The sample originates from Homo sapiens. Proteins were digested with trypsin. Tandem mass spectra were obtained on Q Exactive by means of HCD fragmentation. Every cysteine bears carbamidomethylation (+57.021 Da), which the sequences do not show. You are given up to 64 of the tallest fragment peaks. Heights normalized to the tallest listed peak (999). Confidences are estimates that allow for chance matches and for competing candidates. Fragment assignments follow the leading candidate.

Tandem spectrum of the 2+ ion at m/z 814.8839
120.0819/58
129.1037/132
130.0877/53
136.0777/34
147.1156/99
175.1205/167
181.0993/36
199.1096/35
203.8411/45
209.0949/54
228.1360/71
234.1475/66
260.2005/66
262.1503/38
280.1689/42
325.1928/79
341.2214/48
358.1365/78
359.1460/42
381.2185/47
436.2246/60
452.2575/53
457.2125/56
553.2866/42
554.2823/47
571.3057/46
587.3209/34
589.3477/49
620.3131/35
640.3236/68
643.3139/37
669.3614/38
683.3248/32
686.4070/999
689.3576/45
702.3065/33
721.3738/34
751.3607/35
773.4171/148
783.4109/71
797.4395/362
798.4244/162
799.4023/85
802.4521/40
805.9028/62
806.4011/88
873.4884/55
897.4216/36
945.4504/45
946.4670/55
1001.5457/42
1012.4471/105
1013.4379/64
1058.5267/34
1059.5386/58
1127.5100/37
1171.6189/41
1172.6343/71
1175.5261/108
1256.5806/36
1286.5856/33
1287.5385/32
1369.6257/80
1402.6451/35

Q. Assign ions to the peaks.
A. 147.1156: y1, 234.1475: y2, 381.2185: y3, 452.2575: y4, 640.3236: y6, 897.4216: y8, 1012.4471: y9, 1175.5261: y10, 1402.6451: y12, 129.1037: y1-H2O, 130.0877: y1-NH3, 751.3607: y7-NH3, 209.0949: b2-H2O, 436.2246: b4-H2O, 199.1096: a2, 120.0819: immonium F, 136.0777: immonium Y

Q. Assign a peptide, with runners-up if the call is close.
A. EPVQYDEQGMAFSK [probable, 90%]

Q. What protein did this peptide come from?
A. Small ribosomal subunit protein uS9m (MRPS9, P82933), residues 258 to 271.